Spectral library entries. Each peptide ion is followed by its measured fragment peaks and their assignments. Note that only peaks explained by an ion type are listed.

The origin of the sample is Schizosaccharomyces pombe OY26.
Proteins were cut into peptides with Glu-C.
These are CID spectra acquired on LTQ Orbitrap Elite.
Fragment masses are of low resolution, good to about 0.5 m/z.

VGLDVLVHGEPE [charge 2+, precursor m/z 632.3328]
245.1	545	y2
385.3	64	b4
456.3	21	a5
484.3	37	b5
568.3	130	y5
569.3	22	y5 M+1
597.4	70	b6
598.6	14	b6 M+1
667.4	90	y6
696.4	50	b7
780.5	131	y7
781.5	48	y7 M+1
833.5	46	b8
834.6	11	b8 M+1
879.6	59	y8
880.7	25	y8 M+1
994.5	71	y9
995.6	21	y9 M+1
1019.6	999	b10
1020.6	516	b10 M+1
1164.7	25	y11
1165.8	12	y11 M+1
Est. probability: 99%

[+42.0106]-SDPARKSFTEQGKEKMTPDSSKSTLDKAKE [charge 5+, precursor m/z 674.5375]
475.4	205	y4
578.4	380	b15^3
581.6	224	b10^2
590.4	253	y5
645.5	999	b11^2
680.4	175	b6-17
697.5	290	b6
726.4	467	b19^3
738.1	240	b13^2
784.3	377	b7 or b21^3
802.5	383	b14^2
891.6	427	y8
892.5	150	y8 M+1
931.7	168	b8
982.8	172	b17^2
Est. probability: 99%

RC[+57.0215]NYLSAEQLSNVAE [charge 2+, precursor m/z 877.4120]
566.2	30	a4
594.3	66	b4
618.5	108	b10^2
707.4	247	b5
708.4	75	b5 M+1
710.0	85	b12-18^2
742.4	51	y7-18
768.5	999	b13^2
794.4	138	b6
804.1	145	b14^2
848.4	27	b7-17
994.5	168	b8
995.5	75	b8 M+1
1047.5	51	y10
1122.5	130	b9
1123.5	62	b9 M+1
1235.6	179	b10
1236.6	99	b10 M+1
1322.7	62	b11
Est. probability: 99%

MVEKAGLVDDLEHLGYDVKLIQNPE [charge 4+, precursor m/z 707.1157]
245.1	68	y2
359.2	20	y3
642.1	35	b12-18^2
780.7	109	b21^3
819.2	24	y14-18^2
861.5	999	b23^3
943.8	88	b17^2
993.3	233	b18^2
1169.6	28	y21^2
Est. probability: 99%

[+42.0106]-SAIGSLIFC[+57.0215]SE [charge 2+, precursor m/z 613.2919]
235.0	185	y2
286.1	131	a3
314.1	248	b3
371.1	124	b4
395.0	309	y3
440.1	160	b5-18
458.2	104	b5
542.1	876	y4
543.1	65	y4 M+1
553.2	781	b6-18
554.1	83	b6-18 M+1
571.2	420	b6
637.2	98	y5-18
655.2	501	y5
666.3	83	b7-18
684.3	999	b7
685.3	87	b7 M+1
768.3	66	y6
831.4	308	b8
855.3	93	y7
894.4	118	y8-18
912.3	478	y8
913.4	45	y8 M+1
973.4	47	b9-18
991.4	396	b9
1078.4	108	b10
Est. probability: 99%